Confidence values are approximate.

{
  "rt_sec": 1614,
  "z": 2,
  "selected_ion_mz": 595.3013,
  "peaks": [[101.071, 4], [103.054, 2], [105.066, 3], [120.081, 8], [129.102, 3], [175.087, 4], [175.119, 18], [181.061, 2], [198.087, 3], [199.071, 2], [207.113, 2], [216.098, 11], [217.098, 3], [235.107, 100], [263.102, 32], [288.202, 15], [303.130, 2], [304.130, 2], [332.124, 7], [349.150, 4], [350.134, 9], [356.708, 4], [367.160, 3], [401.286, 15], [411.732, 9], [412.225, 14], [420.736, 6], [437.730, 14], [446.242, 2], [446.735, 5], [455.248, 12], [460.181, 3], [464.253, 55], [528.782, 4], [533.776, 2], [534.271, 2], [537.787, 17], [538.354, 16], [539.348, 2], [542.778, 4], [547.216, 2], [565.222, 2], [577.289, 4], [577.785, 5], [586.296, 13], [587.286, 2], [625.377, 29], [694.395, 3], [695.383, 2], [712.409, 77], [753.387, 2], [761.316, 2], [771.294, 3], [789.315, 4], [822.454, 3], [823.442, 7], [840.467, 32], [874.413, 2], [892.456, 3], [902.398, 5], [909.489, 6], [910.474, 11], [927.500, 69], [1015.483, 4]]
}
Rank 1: DFSQSSHLLR
Certainty: 99%
Elemental formula: C51H80N16O17 | Mass error: -0.6 ppm | Explained intensity: 87% | Bonds covered: 8 of 9 | Precursor neutral mass: 1188.588 Da | Residues whose order the peaks leave open: S6-H7
Matched peaks: 175.119 = y1; 288.202 = y2; 401.286 = y3; 625.377 = y5; 712.409 = y6; 356.708 = y6++; 840.467 = y7; 420.736 = y7++; 927.500 = y8; 464.253 = y8++; 537.787 = y9++; 263.102 = b2; 350.134 = b3; 565.222 = b5; 789.315 = b7; 902.398 = b8; 1015.483 = b9; 694.395 = y6-H2O; 695.383 = y6-NH3; 822.454 = y7-H2O; 823.442 = y7-NH3; 411.732 = y7-H2O++; 412.225 = y7-NH3++; 909.489 = y8-H2O; 910.474 = y8-NH3; 455.248 = y8-H2O++; 528.782 = y9-H2O++; 332.124 = b3-H2O; 460.181 = b4-H2O; 547.216 = b5-H2O; 235.107 = a2; 761.316 = a7; 874.413 = a8; 586.296 = p-H2O++; 198.087 = int SQ-H2O; 216.098 = int SQ; 303.130 = int SQS; 101.071 = imm. Q; 120.081 = imm. F; 217.098 = int SQ isotope

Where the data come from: Sample conditions: run type: standard; material: synthetic tryptic peptide pool. The peptide ions were fragmented by HCD; the mass spectrometer was Orbitrap Fusion ETD. The peptides are synthetic standards.